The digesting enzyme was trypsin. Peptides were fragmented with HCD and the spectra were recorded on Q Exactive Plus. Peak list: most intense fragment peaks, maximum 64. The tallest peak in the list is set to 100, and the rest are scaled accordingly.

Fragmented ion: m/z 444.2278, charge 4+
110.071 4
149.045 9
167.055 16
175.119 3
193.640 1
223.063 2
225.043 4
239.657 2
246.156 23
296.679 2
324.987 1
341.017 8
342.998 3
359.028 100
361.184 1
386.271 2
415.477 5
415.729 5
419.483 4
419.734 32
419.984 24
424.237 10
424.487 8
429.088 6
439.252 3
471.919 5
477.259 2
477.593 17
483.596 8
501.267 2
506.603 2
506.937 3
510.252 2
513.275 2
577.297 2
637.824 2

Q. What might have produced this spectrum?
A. [TMT6plex]-RHS[Phospho]GHK[TMT6plex]GDDAR
Match confidence: confident

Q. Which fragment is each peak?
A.
imm(H): 110.071
y(1): 175.119
b(1)^2: 193.640
y(2): 246.156
b(3)-H3PO4^2: 296.679
y(3): 361.184
b(1): 386.271
precursor-H3PO4^4: 419.734
precursor-H3PO4^4 isotope: 419.984
b(9)^3: 510.252
y(9)-H3PO4^2: 577.297

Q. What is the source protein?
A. Pre-mRNA-splicing factor CWC22 homolog (Cwc22, Q8C5N3), residues 860 to 870 (shared; other genes: 1).

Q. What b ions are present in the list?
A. b1 and b9.